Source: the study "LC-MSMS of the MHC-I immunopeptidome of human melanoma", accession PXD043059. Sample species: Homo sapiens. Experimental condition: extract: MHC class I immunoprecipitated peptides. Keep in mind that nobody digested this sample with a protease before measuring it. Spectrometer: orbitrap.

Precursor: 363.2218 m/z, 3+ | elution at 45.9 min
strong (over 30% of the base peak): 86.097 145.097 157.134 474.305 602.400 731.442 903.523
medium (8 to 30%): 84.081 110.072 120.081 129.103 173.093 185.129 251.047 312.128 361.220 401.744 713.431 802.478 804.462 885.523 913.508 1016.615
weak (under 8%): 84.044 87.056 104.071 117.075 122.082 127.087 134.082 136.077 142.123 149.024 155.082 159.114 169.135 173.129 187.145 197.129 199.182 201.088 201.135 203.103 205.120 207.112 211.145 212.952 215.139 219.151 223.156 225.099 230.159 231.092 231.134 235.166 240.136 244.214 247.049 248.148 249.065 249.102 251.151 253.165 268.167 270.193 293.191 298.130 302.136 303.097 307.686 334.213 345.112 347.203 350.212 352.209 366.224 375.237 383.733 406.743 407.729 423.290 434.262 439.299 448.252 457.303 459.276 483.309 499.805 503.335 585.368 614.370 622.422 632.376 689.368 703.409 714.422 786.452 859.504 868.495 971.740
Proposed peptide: ALTAEKLRSV
Conf.: 99%
Mods: none; Theoretical neutral mass: 1086.6397 Da; Intensity explained: 68%; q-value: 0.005; Protein: Acyl-protein thioesterase 2 (LYPLA2, O95372); Position in protein: 185-194; Protein's organism: Homo sapiens; Neutral mass: 1086.644 Da; Residues whose order the peaks leave open: S9-V10
Peak identities:
84.044  imm E-H2O
84.081  imm K-NH3
86.097  imm L/I
145.097  internal TA-CO
155.082  internal TA-H2O
157.134  a2
173.093  internal TA
185.129  b2
187.145  internal LT-CO
197.129  internal LT-H2O
201.088  internal AE
205.120  y2
215.139  internal LT
268.167  b3-H2O
270.193  internal LR
293.191  y5-NH3²⁺
302.136  internal TAE
361.220  y3
366.224  y6²⁺
401.744  y7²⁺
474.305  y4
499.805  y9-H2O²⁺
585.368  y5-NH3
602.400  y5
713.431  y6-H2O
714.422  y6-NH3
731.442  y6
802.478  y7
885.523  y8-H2O
903.523  y8
1016.615  y9